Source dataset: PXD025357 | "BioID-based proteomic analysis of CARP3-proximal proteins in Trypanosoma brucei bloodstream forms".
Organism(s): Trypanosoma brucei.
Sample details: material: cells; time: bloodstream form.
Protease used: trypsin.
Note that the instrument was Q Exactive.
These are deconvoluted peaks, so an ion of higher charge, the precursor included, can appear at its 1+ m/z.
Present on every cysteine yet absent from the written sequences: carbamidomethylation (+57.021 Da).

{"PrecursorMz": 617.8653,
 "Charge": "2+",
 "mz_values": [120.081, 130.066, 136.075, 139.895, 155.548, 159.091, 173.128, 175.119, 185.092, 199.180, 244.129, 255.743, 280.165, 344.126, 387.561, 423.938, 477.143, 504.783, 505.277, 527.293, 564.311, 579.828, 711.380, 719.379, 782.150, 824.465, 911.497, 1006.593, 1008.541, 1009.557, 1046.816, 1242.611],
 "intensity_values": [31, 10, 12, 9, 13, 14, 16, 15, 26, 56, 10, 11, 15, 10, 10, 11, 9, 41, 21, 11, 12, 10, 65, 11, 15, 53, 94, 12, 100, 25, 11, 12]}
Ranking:
1. ILPSLFEIFR 99%
Modifications: none | Precursor error: +3.2 ppm | Intensity explained: 64% | Bonds covered: 6 of 9 | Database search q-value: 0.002 | Neutral mass: 1233.716 Da
Annotation:
* 120.081 = immonium F
* 175.119 = y1
* 185.092 = internal-PS
* 199.180 = a2
* 504.783 = y8^2
* 564.311 = y4
* 711.380 = y5
* 824.465 = y6
* 911.497 = y7
* 1008.541 = y8